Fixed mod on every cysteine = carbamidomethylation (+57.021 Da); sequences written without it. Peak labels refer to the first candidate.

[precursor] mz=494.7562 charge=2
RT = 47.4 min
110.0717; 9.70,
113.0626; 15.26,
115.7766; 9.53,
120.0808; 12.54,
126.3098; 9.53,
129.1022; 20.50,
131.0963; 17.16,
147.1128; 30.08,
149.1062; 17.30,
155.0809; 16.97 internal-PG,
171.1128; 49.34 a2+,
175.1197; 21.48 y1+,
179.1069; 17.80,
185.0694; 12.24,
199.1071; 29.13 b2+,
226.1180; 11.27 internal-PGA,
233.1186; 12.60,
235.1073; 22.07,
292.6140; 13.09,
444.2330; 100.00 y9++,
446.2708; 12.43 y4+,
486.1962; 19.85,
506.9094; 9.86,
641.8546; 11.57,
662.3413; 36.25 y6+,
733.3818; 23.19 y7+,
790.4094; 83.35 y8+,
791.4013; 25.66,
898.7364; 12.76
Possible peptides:
  TPGASEASIR, probability 0.99
Modified residues: none
Chemical formula: C40H69N13O16
Share of listed intensity explained: 56%
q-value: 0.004
Source protein: Ribonuclease (LOC112289602, A9TJW2)
Protein positions: 145-154
Taxon: Physcomitrium patens
Neutral mass: 987.498 Da

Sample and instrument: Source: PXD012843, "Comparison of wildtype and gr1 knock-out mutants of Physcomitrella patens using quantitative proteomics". Sample from Physcomitrium patens. Experimental condition: material: protonema; treatment: high light; time: 1 h; mixed genotypes: wild type background (plastid roGFP2 sensor line) and gr1 knockout. Digestion enzyme: trypsin. Acquisition: HCD on Q Exactive.